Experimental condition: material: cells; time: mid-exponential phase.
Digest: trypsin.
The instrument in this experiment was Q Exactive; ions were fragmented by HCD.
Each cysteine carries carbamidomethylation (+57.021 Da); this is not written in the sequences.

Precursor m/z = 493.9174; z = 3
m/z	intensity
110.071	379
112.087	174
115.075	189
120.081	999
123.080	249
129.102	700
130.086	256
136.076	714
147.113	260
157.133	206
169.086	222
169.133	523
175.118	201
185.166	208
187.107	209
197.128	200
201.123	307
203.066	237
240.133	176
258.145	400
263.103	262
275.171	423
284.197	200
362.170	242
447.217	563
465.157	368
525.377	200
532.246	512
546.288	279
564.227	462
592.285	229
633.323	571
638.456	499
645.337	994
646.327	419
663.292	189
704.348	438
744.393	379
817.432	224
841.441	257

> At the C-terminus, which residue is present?
That is lysine (K).

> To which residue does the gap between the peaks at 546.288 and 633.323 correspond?
That is a gap of 87.035, so it matches serine (S) (residue mass 87.032).

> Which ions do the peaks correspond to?
y1	147.113
y2	275.171
y4	447.217
y5	546.288
y6	633.323
y7	704.348
y8	817.432
b2	203.066
b4	465.157
b5	564.227
b6	663.292
y1-H2O	129.102
y1-NH3	130.086
y2-NH3	258.145
internal VLA	284.197
internal FDV	362.170
immonium F	120.081

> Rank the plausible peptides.
SDFDVVLASVGDQK [0.99]

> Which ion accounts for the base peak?
The peak at m/z 120.081 comes from immonium F, that is, the immonium ion of phenylalanine.

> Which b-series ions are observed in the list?
b2, b4, b5 and b6.

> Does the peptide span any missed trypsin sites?
No missed sites.